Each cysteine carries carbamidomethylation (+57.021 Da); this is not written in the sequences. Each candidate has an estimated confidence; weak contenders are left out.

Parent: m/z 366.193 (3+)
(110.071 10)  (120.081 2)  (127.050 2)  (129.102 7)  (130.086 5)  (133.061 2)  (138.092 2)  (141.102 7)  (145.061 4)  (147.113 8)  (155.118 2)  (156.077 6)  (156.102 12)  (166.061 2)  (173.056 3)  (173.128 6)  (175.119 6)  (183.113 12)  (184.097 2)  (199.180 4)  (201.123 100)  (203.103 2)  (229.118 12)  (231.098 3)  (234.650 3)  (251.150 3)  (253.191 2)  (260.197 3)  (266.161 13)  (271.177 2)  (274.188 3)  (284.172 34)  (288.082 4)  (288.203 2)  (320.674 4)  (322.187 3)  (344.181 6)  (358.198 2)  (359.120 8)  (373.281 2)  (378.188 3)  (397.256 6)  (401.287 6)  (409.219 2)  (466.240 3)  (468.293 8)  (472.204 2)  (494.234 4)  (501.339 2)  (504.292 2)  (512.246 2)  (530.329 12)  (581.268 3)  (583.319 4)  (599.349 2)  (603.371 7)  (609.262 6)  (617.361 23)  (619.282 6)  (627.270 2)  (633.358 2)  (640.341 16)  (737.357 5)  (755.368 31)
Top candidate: DIIN[+0.9840]GDAIHK, probability 99%
PTMs: deamidation on N4 | Calculated monoisotopic mass: 1095.5560 Da | Share of listed intensity explained: 63% | Backbone bonds with an ion: 8 of 9 | Precursor neutral mass: 1095.557 Da
Peaks accounted for:
201.123 → a2
284.172 → y2
755.368 → y7
640.341 → y6
266.161 → y2-H2O
229.118 → b2
110.071 → H immonium
359.120 → internal N[+0.9840]GDA
147.113 → y1
468.293 → y4
129.102 → y1-H2O
397.256 → y3
737.357 → y7-H2O
130.086 → y1-NH3
583.319 → y5
288.082 → internal N[+0.9840]GD
320.674 → y6++
145.061 → internal N[+0.9840]G-CO
234.650 → y4++
251.150 → internal IH
378.188 → y7++
322.187 → internal AIH
173.056 → internal N[+0.9840]G

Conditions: The sample was obtained from Homo sapiens. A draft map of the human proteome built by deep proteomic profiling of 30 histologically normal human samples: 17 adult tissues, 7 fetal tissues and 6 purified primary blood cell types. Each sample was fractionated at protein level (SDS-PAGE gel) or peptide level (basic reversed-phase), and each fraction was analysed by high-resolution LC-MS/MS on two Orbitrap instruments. Conditions of this sample: clinical group: histologically normal; time: adult; material: retina; extract: basic reversed-phase peptide fractionation; method: basic reversed-phase fractionation, LTQ Orbitrap Elite; fraction: 18. Digestion of the proteins employed trypsin. The experiment used HCD for fragmentation.